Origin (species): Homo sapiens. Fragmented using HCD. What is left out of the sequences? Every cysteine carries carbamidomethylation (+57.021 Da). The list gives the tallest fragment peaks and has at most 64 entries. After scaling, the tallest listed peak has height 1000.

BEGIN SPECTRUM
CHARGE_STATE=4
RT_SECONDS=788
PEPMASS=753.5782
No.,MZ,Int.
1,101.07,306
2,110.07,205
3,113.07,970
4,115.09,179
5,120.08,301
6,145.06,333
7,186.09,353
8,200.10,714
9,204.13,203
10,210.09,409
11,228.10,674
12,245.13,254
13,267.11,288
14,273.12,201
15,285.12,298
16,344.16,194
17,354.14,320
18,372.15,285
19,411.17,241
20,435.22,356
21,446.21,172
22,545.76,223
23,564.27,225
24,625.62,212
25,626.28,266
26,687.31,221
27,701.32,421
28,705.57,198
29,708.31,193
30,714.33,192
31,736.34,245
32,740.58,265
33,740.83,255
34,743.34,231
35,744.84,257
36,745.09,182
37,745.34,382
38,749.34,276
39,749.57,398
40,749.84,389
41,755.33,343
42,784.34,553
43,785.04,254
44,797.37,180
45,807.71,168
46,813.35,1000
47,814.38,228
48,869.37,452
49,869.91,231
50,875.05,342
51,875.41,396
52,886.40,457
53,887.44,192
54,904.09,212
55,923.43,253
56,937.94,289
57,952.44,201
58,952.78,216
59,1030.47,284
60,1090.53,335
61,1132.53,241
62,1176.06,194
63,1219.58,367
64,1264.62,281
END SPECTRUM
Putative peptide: RSGSGQSSGFGQHGSGSGQSSGFGQHESGSGK with an M+1 precursor [35%]; alternatively R(+0.98)SGSGQSSGFGQHGSGSGQSSGFGQHESGSGK [25%]; alternatively RSGSGQSSGFGQ(+0.98)HGSGSGQSSGFGQHESGSGK [15%]; alternatively RSGSGQ(+0.98)SSGFGQHGSGSGQSSGFGQHESGSGK [10%]
Protein's organism: Homo sapiens
Interpreted peaks, assuming the first:
- y2, 204.13
- y5, 435.22
- y6, 564.27
- y7, 701.32
- y9, 886.40
- y19^2, 869.37
- y24^3, 755.33
- y25^3, 784.34
- y26^3, 813.35
- y28^3, 875.05
- b4-NH3^2, 186.09
- internal-SGQ, 273.12
- internal-HES, 354.14
- imm. Q, 101.07
- imm. H, 110.07
- imm. F, 120.08